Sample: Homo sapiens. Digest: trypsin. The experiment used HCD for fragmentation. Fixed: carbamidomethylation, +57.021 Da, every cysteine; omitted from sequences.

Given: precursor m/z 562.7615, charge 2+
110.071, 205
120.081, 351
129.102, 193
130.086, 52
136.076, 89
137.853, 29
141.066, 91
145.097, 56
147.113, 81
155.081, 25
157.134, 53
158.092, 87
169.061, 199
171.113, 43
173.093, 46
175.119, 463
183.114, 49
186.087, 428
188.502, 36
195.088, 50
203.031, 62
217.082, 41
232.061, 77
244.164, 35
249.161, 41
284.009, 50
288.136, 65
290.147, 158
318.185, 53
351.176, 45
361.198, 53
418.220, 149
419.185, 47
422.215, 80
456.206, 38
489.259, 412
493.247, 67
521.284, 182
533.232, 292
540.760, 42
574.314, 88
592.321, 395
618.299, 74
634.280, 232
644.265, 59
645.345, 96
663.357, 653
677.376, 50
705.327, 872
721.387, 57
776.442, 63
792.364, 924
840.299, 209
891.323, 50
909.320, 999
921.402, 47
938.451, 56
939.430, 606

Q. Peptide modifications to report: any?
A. No, there is none to report.

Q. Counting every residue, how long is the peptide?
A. Number of residues: 10.

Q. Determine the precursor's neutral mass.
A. M = (m/z − 1.00728) × 2 = 1123.508 Da.

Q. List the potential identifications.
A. ANFSSEAGWR
Assignment confidence: near certain, 99%

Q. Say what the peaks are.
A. 120.08 immonium F, 158.09 a2, 169.06 b2-NH3, 175.12 y1, 186.09 b2, 217.08 SE internal, 361.20 y2, 418.22 y3, 489.26 y4, 618.30 y5, 705.33 y6, 792.36 y7, 939.43 y8